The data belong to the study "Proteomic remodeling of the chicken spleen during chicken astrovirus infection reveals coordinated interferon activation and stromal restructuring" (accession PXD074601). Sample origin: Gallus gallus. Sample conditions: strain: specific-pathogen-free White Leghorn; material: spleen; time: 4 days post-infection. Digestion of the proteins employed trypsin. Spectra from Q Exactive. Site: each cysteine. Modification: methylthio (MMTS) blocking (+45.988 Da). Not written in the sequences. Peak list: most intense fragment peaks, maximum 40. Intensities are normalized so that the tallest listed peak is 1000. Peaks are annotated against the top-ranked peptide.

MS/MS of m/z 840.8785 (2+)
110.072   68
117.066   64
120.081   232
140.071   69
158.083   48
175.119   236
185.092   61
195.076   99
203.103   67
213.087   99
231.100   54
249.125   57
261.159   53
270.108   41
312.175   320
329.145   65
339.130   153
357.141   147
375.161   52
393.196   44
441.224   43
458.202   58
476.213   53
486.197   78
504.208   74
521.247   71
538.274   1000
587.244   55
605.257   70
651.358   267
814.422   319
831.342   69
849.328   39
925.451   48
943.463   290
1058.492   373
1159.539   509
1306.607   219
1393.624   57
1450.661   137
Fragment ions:
175.119 y1
312.175 y2
441.224 y3
538.274 y4
651.358 y5
814.422 y6
943.463 y7
1058.492 y8
1159.539 y9
1306.607 y10
1450.661 y12
231.100 b2
521.247 y4-NH3
925.451 y7-H2O
213.087 b2-H2O
270.108 b3-H2O
357.141 b4-H2O
504.208 b5-H2O
605.257 b6-H2O
849.328 b8-H2O
203.103 a2
249.125 internal FT
110.072 H immonium
120.081 F immonium
Top hit: ETGSFTDEYLPEHR
P(correct): 0.99
Intensity explained: 82%
Cleavages seen: 11 of 13
Stretches of unproven order: E1-T2, G3-S4